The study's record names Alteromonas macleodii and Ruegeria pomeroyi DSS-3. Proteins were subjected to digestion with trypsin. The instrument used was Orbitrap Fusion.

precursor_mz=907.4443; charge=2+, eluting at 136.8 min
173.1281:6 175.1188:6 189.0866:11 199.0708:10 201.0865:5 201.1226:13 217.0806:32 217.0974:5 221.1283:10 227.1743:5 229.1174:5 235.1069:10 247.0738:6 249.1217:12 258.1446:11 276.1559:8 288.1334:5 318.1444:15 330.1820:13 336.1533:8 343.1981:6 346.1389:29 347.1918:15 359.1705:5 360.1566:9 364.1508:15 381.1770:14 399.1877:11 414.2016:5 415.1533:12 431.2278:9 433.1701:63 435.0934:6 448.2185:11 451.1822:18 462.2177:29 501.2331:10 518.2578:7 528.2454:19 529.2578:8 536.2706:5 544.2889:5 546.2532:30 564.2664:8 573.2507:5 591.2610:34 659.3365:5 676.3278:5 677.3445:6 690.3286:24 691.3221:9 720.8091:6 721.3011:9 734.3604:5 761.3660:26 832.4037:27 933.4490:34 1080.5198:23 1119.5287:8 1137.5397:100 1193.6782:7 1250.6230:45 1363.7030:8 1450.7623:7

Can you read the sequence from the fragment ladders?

Converting the precursor at m/z 907.4443 (2+) to neutral mass gives 1812.874 Da.

y series read C-terminus first; origin at water plus a proton (19.018):
y2 276.1559: +257.1381 = a gap that could be E + K, or R + T
y3 347.1918: +71.0359 = A
y4 462.2177: +115.0259 = D
y5 591.2610: +129.0433 = E
y6 690.3286: +99.0676 = V
y7 761.3660: +71.0374 = A
y8 832.4037: +71.0377 = A
y9 933.4490: +101.0453 = T
y10 1080.5198: +147.0708 = F
y11 1137.5397: +57.0199 = G
y12 1250.6230: +113.0833 = L/I
y13 1363.7030: +113.0800 = L/I
From the final y ion to the full peptide (MH+): 450.18 = a gap of unknown composition

b series read N-terminus first; origin at a proton (1.007):
b2 217.0806: +216.0733 = a gap that could be D + T, or E + S
b3 364.1508: +147.0702 = F
b4 451.1822: +87.0314 = S
b5 564.2664: +113.0842 = L/I
b6 677.3445: +113.0781 = L/I

So far the sequence reads {216.0733}FSLLGFTAAVEDA{257.1381}, with masses in place of the unread parts. Each L may be isoleucine.

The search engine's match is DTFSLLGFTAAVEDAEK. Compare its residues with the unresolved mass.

DT accounts for the 216.0733 gap (calc. 216.075).
EK accounts for the 257.1381 gap (calc. 257.138).
Whole peptide: calculated 1812.878 Da, measured 1812.874.

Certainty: almost certain, 99%
Labelled peaks: int. SL-28 = 173.1281, a2 = 189.0866, b2-18 = 199.0708, int. AE = 201.0865, int. SL = 201.1226, b2 = 217.0806, int. FS-18 = 217.0974, int. TF-28 = 221.1283, int. LL = 227.1743, int. VE = 229.1174, int. FS = 235.1069, int. TF = 249.1217, y2-18 = 258.1446, y2 = 276.1559, a3 = 336.1533, int. TAAV = 343.1981, b3-18 = 346.1389, y3 = 347.1918, b3 = 364.1508, b4-18 = 433.1701, b4 = 451.1822, y4 = 462.2177, a5 = 536.2706, b5-18 = 546.2532, b5 = 564.2664, y5-18 = 573.2507, y5 = 591.2610, b6-18 = 659.3365, b6 = 677.3445, y6 = 690.3286, y7 = 761.3660, y8 = 832.4037, y9 = 933.4490, y10 = 1080.5198, y11-18 = 1119.5287, y11 = 1137.5397, y12 = 1250.6230, y13 = 1363.7030